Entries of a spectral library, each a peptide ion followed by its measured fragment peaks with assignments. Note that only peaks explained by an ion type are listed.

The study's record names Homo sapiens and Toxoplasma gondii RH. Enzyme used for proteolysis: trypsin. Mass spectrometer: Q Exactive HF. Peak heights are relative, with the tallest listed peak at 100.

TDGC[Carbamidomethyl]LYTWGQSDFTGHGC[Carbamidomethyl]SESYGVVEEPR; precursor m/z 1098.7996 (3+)
272.17; 8% y2
434.14; 4% b4
629.33; 9% y5
692.27; 5% b6-H2O
785.42; 15% y7
803.35; 8% y14++
882.39; 8% y16++
1035.50; 22% y9
1140.48; 19% y21-H2O++
1149.50; 83% y21++
1164.55; 12% y10
1242.53; 40% y22++
1251.58; 17% y11
1293.04; 39% y23++
1374.60; 28% y24++
1411.62; 22% y12
1468.64; 100% y13
1662.73; 46% y15
Certainty: 99%

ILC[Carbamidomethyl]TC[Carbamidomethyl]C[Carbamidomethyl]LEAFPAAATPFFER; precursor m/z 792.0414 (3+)
120.08; 5% Imm-F
175.12; 3% y1
226.12; 4% y3++
240.13; 2% internal PAA
544.78; 2% y10-H2O++
678.32; 4% y5-NH3
695.35; 31% y5
796.41; 8% y6
808.32; 5% b6
867.44; 19% y7
938.48; 35% y8
994.47; 17% y17++
1009.51; 30% y9
1050.43; 7% b8
1106.56; 100% y10
1122.50; 8% y19-NH3++
Certainty: 99%

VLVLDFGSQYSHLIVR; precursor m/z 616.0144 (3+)
120.08; 2% Imm-F
175.12; 3% y1
185.17; 15% a2
213.16; 15% b2
229.12; 1% internal LD
235.11; 3% internal DF-CO
263.10; 1% internal DF
274.19; 3% y2
312.23; 3% b3
320.12; 2% internal DFG
328.19; 5% internal VLD
387.27; 7% y3
407.16; 1% internal DFGS
444.26; 2% y7++
499.78; 6% y8-NH3++
500.35; 12% y4
508.29; 2% y8++
542.79; 1% y9-H2O++
543.30; 2% y9-NH3++
551.81; 6% y9++
571.31; 5% y10-H2O++
580.31; 13% y10++
637.42; 18% y5
653.85; 30% y11++
711.36; 22% y12++
724.45; 48% y6
759.39; 3% y13-NH3++
767.91; 13% y13++
870.48; 4% y7-NH3
887.51; 82% y7
1015.57; 38% y8
1102.60; 43% y9
1159.62; 100% y10
1306.68; 23% y11
1421.70; 42% y12
Certainty: 99%

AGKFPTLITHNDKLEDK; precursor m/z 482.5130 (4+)
120.08; 16% Imm-F
129.10; 20% y1-H2O
147.11; 10% y1
262.14; 16% y2
373.17; 7% y3-H2O
386.22; 8% b4-H2O
404.23; 44% b4
490.74; 15% y8-H2O++
499.75; 39% y8++
504.27; 13% y4
541.27; 21% y9-H2O++
550.27; 73% y9++
584.32; 23% b6-H2O
602.33; 27% b6
606.82; 15% y10++
632.36; 17% y5
663.36; 19% y11++
697.40; 9% b7-H2O
747.39; 15% y6
844.41; 21% y7-NH3
861.43; 100% y7
998.49; 47% y8
Certainty: 99%